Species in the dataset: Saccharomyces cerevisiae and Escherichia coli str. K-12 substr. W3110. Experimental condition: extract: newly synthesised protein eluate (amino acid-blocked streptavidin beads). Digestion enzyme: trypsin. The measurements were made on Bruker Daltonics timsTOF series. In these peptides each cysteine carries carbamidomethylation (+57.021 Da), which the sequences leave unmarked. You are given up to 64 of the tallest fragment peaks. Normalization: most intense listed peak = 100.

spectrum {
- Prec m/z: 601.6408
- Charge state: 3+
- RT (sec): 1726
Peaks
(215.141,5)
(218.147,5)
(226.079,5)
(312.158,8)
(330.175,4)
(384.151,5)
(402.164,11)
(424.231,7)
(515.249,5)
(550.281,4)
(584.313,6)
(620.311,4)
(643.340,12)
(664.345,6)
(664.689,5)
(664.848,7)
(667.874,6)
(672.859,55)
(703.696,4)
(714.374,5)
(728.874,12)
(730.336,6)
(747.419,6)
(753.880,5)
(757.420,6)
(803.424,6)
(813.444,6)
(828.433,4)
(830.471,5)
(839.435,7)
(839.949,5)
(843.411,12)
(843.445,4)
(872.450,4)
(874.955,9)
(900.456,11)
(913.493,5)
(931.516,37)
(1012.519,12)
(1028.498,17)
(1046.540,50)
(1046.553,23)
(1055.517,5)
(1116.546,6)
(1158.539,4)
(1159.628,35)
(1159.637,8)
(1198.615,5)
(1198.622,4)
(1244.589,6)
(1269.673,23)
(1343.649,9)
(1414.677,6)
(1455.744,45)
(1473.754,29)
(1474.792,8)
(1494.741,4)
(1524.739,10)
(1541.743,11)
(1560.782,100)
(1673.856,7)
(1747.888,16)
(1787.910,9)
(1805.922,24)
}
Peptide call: ELSEGQIDTLRDEVAK
Confidence: near certain, 99%
PTMs: none
Calculated monoisotopic mass: 1801.9058 Da
Mass error: -2.9 ppm
Cleavages seen: 9 of 15
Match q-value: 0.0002
Protein match: Small ribosomal subunit protein uS13 (rpsM, P0A7T1)
Position in protein: 47-62
Measured neutral mass: 1801.901 Da
Termini: one end was not made by the enzyme
Annotation:
* 215.141 = a_2
* 218.147 = y_2
* 312.158 = b_3-H2O
* 402.164 = SEGQ internal
* 664.345 = y_12-NH3++
* 664.848 = y_12-NH3++ 13C
* 672.859 = y_12++
* 728.874 = y_13-NH3++
* 813.444 = y_7-NH3
* 828.433 = y_15-H2O++
* 830.471 = y_7
* 913.493 = y_8-H2O
* 931.516 = y_8
* 1046.553 = y_9
* 1159.628 = y_10
* 1269.673 = y_11-H2O
* 1455.744 = y_13-H2O
* 1473.754 = y_13
* 1560.782 = y_14
* 1673.856 = y_15